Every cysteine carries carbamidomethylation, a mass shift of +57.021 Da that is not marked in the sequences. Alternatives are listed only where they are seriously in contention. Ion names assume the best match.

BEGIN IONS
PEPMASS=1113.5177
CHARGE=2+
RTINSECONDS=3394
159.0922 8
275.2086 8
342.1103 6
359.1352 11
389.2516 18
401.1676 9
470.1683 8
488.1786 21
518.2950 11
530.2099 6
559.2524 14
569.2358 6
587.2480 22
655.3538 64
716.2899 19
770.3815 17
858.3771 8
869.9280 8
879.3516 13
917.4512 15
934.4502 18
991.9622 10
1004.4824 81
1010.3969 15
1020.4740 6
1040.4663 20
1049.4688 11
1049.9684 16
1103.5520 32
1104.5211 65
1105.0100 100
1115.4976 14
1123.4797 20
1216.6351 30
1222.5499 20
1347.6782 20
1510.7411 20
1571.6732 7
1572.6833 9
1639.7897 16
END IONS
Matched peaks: 275.2086 y(2) +KK, 389.2516 y(3) +N, 518.2950 y(4) +E, 655.3538 y(5) +H, 770.3815 y(6) +D, 917.4512 y(7) +F, 1004.4824 y(8) +S, 1103.5520 y(9) +V, 1216.6351 y(10) +L, 1347.6782 y(11) +M, 1510.7411 y(12) +Y, 1639.7897 y(13) +E, 869.9280 y(14) 2+ +V, 934.4502 y(15) 2+ +E, 991.9622 y(16) 2+ +D, 1020.4740 y(17) 2+ +G, 359.1352 b(3) +WGD, 488.1786 b(4) +E, 587.2480 b(5) +V, 716.2899 b(6) +E, 879.3516 b(7) +Y, 1010.3969 b(8) +M, 1123.4797 b(9) +L, 1222.5499 b(10) +V, 1571.6732 b(13) +SFD, 1040.4663 b(17) 2+, 470.1683 b(4)-H2O, 569.2358 b(5)-H2O, 559.2524 a(5), 1105.0100 parent-NH3 2+, 401.1676 int. GDEV, 159.0922 immonium W, 1572.6833 b(13) isotope
Peptide candidates:
1. WGDEVEYMLVSFDHENKK - secure, 99%
PTMs: none
Elemental formula: C100H144N24O32S
Share of listed intensity explained: 85%
Cleavages seen: 17 of 17
Taxon: Homo sapiens
Neutral mass: 2225.021 Da
Order not shown by the fragments: none

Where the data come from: This one is from Homo sapiens. Enzyme: trypsin. How were the ions fragmented? By HCD.